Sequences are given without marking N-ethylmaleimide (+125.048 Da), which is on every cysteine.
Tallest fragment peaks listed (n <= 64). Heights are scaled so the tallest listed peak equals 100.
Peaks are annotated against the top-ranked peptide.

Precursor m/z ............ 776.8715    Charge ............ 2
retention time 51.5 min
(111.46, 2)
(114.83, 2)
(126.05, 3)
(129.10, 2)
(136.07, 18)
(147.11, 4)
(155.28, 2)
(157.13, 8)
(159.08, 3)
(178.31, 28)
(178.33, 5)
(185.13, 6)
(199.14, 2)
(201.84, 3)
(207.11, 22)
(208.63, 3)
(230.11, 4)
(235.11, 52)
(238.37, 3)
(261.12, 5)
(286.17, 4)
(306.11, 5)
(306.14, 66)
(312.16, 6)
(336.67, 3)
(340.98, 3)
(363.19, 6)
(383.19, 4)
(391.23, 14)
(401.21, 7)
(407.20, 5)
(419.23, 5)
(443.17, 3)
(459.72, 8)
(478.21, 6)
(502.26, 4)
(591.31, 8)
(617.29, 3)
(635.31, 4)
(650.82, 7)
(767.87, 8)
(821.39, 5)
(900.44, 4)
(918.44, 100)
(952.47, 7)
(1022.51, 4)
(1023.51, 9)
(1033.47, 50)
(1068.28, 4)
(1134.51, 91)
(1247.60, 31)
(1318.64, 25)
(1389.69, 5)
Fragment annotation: y1-H2O (129.10); immonium Y (136.07); y1 (147.11); int(AL-CO) (157.13); int(AL) (185.13); a2 (207.11); b2 (235.11); b3 (306.14); y3 (363.19); a4 (391.23); int(ALTD) (401.21); b4 (419.23); y8²⁺ (459.72); y4 (478.21); y5 (591.31); b6-H2O (617.29); b6 (635.31); y12-H2O²⁺ (650.82); parent-H2O²⁺ (767.87); y7 (821.39); y8-H2O (900.44); y8 (918.44); y9 (1033.47); y10 (1134.51); y11 (1247.60); y12 (1318.64)
Candidate: YAALTDPTQ(+0.98)LDSEK (confidence 0.95)
Chemical formula: C67H105N15O27
Precursor error: -1.3 ppm
Intensity explained: 81%
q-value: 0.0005
Observed mass: 1551.728 Da

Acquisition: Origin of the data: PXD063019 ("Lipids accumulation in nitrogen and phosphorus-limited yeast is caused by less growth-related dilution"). The study's record names Yarrowia lipolytica and Rhodotorula toruloides. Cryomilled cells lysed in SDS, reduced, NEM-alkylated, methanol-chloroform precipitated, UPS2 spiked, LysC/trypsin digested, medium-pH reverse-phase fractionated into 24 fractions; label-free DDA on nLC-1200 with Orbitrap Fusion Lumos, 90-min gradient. Proteins were digested with trypsin. The technique used to fragment the peptides was HCD.